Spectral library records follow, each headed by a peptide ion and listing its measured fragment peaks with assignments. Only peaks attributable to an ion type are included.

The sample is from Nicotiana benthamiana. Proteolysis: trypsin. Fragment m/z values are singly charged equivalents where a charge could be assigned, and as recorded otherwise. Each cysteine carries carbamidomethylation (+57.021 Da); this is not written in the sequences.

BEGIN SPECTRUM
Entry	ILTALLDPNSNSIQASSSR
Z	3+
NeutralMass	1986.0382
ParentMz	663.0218
ProductMz | rel_int | Ion
635.310 | 1.00 | y6
199.180 | 0.54 | a2
507.252 | 0.48 | y5
1247.594 | 0.45 | y12
227.175 | 0.33 | b2
175.119 | 0.31 | y1
436.215 | 0.30 | y4
1230.573 | 0.29 | y12-NH3
835.430 | 0.27 | y8
748.395 | 0.26 | y7
399.260 | 0.22 | b4
286.176 | 0.18 | int. LTA
101.071 | 0.16 | immonium Q
617.300 | 0.16 | y6-H2O
1036.500 | 0.15 | y10
949.470 | 0.14 | y9
512.344 | 0.14 | b5
381.249 | 0.12 | b4-H2O
618.284 | 0.11 | y6-NH3
END SPECTRUM
Probability correct: 0.99

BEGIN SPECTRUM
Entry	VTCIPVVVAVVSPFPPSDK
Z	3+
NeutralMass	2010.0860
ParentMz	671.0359
ProductMz | rel_int | Ion
201.123 | 1.00 | b2
543.277 | 0.57 | y5
787.396 | 0.46 | y7
874.429 | 0.41 | y8
939.530 | 0.35 | b9
868.495 | 0.30 | b8
973.497 | 0.24 | y9
769.425 | 0.23 | b7
296.196 | 0.13 | int. PVV
147.113 | 0.12 | y1
1143.604 | 0.09 | y11
1072.567 | 0.09 | y10
173.128 | 0.08 | a2
120.081 | 0.07 | immonium F
474.237 | 0.07 | b4
183.113 | 0.06 | b2-H2O
466.301 | 0.05 | int. PVVVA
383.228 | 0.05 | int. VVSP
565.371 | 0.05 | int. PVVVAV
1038.600 | 0.05 | b10
409.280 | 0.05 | int. IPVV
361.154 | 0.04 | b3
129.102 | 0.04 | y1-H2O
395.264 | 0.04 | int. PVVV
END SPECTRUM
Probability correct: 0.99

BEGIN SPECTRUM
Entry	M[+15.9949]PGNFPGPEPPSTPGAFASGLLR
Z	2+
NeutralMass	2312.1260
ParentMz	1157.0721
ProductMz | rel_int | Ion
1750.910 | 1.00 | y18
1370.742 | 0.67 | y14
2313.142 | 0.62 | p
563.227 | 0.22 | b5
988.555 | 0.18 | y10
1897.977 | 0.13 | y19
499.229 | 0.10 | b5-CH4SO
381.176 | 0.08 | int. PGPE
1653.855 | 0.08 | y17
943.395 | 0.07 | b9
879.397 | 0.07 | b9-CH4SO
535.233 | 0.06 | a5
416.159 | 0.06 | b4
1273.690 | 0.05 | y13
1089.601 | 0.03 | y11
175.119 | 0.03 | y1
717.301 | 0.03 | b7
866.948 | 0.02 | y18-H2O^2
546.199 | 0.02 | b5-NH3
926.368 | 0.02 | b9-NH3
653.300 | 0.02 | b7-CH4SO
245.095 | 0.02 | b2
1083.559 | 0.02 | y22^2
545.338 | 0.02 | y5
269.124 | 0.02 | int. PGN
1732.889 | 0.01 | y18-H2O
545.215 | 0.01 | b5-H2O
763.441 | 0.01 | y7
616.374 | 0.01 | y6
1325.571 | 0.01 | b13
288.202 | 0.01 | y2
596.278 | 0.01 | b6-CH4SO
END SPECTRUM
Probability correct: 0.99

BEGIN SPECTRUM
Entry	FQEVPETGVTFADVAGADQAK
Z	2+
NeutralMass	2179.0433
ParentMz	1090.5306
ProductMz | rel_int | Ion
1676.811 | 1.00 | y17
405.177 | 0.53 | b3
276.134 | 0.32 | b2
1193.578 | 0.17 | y12
504.245 | 0.14 | b4
120.081 | 0.12 | immonium F
1349.669 | 0.11 | y14
1450.717 | 0.09 | y15
1658.800 | 0.08 | y17-H2O
1775.877 | 0.08 | y18
1092.531 | 0.08 | y11
476.250 | 0.07 | a4
660.331 | 0.07 | y7
945.463 | 0.07 | y10
759.399 | 0.07 | y8
589.293 | 0.06 | y6
259.108 | 0.06 | b2-NH3
874.425 | 0.06 | y9
357.176 | 0.05 | int. QEV
487.218 | 0.04 | b4-NH3
484.240 | 0.04 | int. PETGV
388.150 | 0.03 | b3-NH3
1292.648 | 0.03 | y13
227.102 | 0.03 | int. PE
328.150 | 0.03 | int. PET
987.472 | 0.02 | b9
1088.525 | 0.02 | b10
258.108 | 0.02 | int. QE
1579.759 | 0.02 | y16
1904.919 | 0.02 | y19
385.171 | 0.02 | int. PETG
461.235 | 0.02 | y4
585.288 | 0.02 | int. PETGVT
346.208 | 0.01 | y3
803.393 | 0.01 | a7
831.388 | 0.01 | b7
377.182 | 0.01 | a3
329.181 | 0.01 | y3-NH3
532.273 | 0.01 | y5
END SPECTRUM
Probability correct: 0.99

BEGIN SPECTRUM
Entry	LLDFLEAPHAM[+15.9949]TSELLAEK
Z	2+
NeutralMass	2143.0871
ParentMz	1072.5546
ProductMz | rel_int | Ion
2144.090 | 1.00 | p
1342.666 | 0.30 | y12
1278.666 | 0.10 | y12-CH4SO
1413.705 | 0.07 | y13
1542.747 | 0.06 | y14
489.270 | 0.05 | b4
802.433 | 0.05 | b7
342.200 | 0.05 | b3
347.192 | 0.05 | y3
1802.894 | 0.04 | y16
1917.911 | 0.04 | y17
1245.611 | 0.04 | y11
1684.819 | 0.03 | b15
1571.737 | 0.03 | b14
461.274 | 0.03 | a4
147.113 | 0.03 | y1
276.155 | 0.03 | y2
1349.696 | 0.03 | y13-CH4SO
1108.561 | 0.03 | y10
731.396 | 0.02 | b6
602.353 | 0.02 | b5
460.277 | 0.02 | y4
376.185 | 0.02 | int. LDF
828.919 | 0.02 | y15^2 13C
120.080 | 0.02 | immonium F
258.144 | 0.02 | y2-H2O
129.102 | 0.02 | y1-H2O
505.227 | 0.01 | int. DFLE
199.179 | 0.01 | a2
573.360 | 0.01 | y5
227.175 | 0.01 | b2
1797.902 | 0.01 | b16
828.412 | 0.01 | y15^2
1478.738 | 0.01 | y14-CH4SO
130.086 | 0.01 | y1-NH3
1036.543 | 0.01 | b9
1037.526 | 0.01 | y9
END SPECTRUM
Probability correct: 0.99